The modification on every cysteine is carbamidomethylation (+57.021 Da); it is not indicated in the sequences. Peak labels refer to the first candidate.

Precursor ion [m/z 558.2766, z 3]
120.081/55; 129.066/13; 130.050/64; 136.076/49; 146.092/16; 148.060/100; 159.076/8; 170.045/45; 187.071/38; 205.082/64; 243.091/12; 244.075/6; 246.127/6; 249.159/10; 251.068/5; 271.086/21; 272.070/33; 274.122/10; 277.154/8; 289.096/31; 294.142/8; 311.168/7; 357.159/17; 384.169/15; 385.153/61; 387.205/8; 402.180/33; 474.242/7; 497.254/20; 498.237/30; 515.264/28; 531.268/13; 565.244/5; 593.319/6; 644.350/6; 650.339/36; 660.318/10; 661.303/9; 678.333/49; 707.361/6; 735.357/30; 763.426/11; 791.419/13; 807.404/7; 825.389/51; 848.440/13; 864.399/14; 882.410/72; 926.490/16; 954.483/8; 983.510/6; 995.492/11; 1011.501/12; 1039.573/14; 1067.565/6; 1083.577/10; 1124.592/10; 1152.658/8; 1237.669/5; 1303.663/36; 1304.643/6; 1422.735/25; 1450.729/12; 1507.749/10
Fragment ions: {"120.081": "F immonium", "130.050": "y1-H2O", "136.076": "Y immonium", "148.060": "y1", "187.071": "y2-H2O", "205.082": "y2", "246.127": "int CI-CO", "249.159": "int LY-CO", "271.086": "b2-H2O", "272.070": "b2-NH3", "274.122": "int CI", "277.154": "int LY", "289.096": "b2", "384.169": "b3-H2O", "385.153": "b3-NH3", "387.205": "int CIL", "402.180": "b3", "497.254": "b4-H2O", "498.237": "b4-NH3", "515.264": "b4", "660.318": "b5-H2O", "661.303": "b5-NH3", "678.333": "b5", "791.419": "b6", "825.389": "y7", "848.440": "b7", "864.399": "y8-H2O", "882.410": "y8", "995.492": "y9", "1083.577": "b9-H2O", "1303.663": "b11-H2O", "1304.643": "b11-NH3", "1450.729": "b12-H2O", "1507.749": "b13-H2O"}
Suggested sequence: QCILYLGPRYGFGE, 99%
PTMs: only the fixed ones
Monoisotopic mass: 1671.8079 Da
Precursor error: +0.0 ppm
Intensity explained: 73%
Bonds covered: 8 of 13
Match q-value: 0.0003
Protein: Peptidyl-prolyl cis-trans isomerase FKBP5 (FKBP5, Q13451)
Neutral mass: 1671.808 Da
Residues whose order the peaks leave open: Q1-C2, P8-F12

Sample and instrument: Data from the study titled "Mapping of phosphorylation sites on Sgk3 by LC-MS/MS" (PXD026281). Organism of origin: Homo sapiens. The study maps phosphorylation sites on recombinant human Sgk3 kinase purified from two expression hosts, insect Sf9 cells and human HEK 293T cells, to check stimulation loop, turn motif and hydrophobic motif phosphorylation. Each purified protein was digested with GluC and analysed by LC-MS/MS. Experimental condition: strain: HEK 293T cells (expression host); material: purified recombinant Sgk3 protein; extract: GluC digest. enzyme=Glu-C. The spectra were recorded on Q Exactive. Where isotope peaks gave a fragment's charge, it was converted to its singly charged m/z.